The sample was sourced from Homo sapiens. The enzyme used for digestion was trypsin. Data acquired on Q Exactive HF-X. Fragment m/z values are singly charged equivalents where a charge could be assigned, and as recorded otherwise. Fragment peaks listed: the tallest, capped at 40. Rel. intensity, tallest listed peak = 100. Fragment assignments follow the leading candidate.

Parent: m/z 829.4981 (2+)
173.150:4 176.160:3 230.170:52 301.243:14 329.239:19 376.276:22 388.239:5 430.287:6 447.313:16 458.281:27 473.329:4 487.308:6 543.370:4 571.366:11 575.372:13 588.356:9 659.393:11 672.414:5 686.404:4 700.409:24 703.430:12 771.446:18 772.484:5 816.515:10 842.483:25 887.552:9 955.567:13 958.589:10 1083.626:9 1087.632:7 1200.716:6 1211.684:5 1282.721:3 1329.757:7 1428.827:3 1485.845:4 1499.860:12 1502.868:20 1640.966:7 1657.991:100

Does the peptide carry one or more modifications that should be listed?
Yes, the peptide is modified: a TMT 6/10/11-plex tag on the N-terminus and a TMT 6/10/11-plex tag on K11.

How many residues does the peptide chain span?
The peptide is 11 residues long.

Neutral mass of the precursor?
Multiplying (m/z − 1.00728) by 2 gives a neutral mass of 1656.982 Da.

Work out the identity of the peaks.
1657.991: precursor
230.170: tag ion
458.281: b2
842.483: b6
700.409: b4
376.276: y1
329.239: b1
771.446: b5
447.313: y2
301.243: a1
575.372: y3
955.567: b7
703.430: y4
571.366: b3
816.515: y5
958.589: y7
887.552: y6
1083.626: b8
1329.757: y10
1087.632: y8
430.287: a2
1200.716: y9
1211.684: b9
672.414: a4
686.404: y4-NH3
543.370: a3
1282.721: b10

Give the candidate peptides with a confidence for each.
(tmt)-VELEAALQQAK(tmt) (0.99)